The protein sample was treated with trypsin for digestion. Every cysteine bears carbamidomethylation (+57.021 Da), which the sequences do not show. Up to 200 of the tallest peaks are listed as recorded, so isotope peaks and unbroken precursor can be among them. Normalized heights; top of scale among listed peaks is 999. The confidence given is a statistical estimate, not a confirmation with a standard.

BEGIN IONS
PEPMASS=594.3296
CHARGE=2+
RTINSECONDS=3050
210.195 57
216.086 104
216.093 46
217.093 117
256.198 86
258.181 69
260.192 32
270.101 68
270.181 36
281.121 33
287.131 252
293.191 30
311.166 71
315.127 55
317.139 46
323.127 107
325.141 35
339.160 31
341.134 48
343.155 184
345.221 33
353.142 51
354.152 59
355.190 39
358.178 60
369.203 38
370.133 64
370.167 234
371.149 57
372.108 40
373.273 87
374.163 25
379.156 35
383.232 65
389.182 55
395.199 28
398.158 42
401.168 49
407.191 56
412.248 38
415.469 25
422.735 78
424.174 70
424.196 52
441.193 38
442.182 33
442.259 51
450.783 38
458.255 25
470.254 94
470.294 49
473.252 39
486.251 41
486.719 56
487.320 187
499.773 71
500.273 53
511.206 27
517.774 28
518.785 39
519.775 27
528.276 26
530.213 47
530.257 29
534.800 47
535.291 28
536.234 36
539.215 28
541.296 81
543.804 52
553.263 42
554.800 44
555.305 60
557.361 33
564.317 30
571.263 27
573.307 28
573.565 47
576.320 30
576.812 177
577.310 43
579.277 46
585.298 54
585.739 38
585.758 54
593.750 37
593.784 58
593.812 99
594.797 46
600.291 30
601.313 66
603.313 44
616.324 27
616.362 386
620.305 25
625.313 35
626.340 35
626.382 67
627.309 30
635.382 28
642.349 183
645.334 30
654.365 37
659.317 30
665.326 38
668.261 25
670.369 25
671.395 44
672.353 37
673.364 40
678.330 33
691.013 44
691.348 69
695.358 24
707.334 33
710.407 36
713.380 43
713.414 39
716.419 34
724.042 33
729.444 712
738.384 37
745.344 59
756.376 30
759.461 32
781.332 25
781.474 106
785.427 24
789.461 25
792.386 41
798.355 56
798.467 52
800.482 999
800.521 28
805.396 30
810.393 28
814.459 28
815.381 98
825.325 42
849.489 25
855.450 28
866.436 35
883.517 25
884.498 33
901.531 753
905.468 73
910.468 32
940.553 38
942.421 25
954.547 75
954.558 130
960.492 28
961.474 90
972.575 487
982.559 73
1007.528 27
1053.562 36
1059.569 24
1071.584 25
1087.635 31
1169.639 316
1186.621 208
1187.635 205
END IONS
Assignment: TNATALENLLK [almost certain]
Modified residues: none | Molecular formula: C51H90N14O18 | Bond coverage: 9 of 10 | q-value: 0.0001
Assigned peaks:
216.093	b2
260.192	y2
270.101	b3-NH3
287.131	b3
370.167	b4-H2O
371.149	b4-NH3
373.273	y3
442.182	b5-NH3
442.259	y8-H2O^2
470.254	LENL internal
470.294	y4-NH3
487.320	y4
534.800	y10-H2O^2
535.291	y10-NH3^2
543.804	y10^2
616.362	y5
729.444	y6
798.355	b8-NH3
800.482	y7
815.381	b8
883.517	y8-H2O
884.498	y8-NH3
901.531	y8
910.468	b9-H2O
954.558	y9-H2O
972.575	y9